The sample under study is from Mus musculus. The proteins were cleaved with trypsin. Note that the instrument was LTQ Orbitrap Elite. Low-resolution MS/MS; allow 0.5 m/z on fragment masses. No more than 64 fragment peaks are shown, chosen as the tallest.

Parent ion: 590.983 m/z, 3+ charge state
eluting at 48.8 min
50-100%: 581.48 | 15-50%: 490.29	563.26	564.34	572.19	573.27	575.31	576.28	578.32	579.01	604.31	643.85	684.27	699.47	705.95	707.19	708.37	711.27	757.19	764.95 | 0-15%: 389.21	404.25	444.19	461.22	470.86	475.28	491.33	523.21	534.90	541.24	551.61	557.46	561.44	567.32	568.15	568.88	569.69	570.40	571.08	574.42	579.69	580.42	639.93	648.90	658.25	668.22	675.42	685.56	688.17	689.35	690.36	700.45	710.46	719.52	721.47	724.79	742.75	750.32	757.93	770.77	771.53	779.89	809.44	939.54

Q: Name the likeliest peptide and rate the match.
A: ELLELQREGVEAGTAR
Confidence in the match: very strong, 99%

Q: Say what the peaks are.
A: {"404.25": "y4", "475.28": "y5", "604.31": "y6", "523.21": "y10²⁺", "643.85": "y12²⁺", "764.95": "y14²⁺", "534.90": "b9²⁺", "648.90": "b11²⁺", "580.42": "b5-H2O", "675.42": "b12-H2O²⁺"}

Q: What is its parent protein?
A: Synemin (Synm, Q70IV5), residues 91 to 106.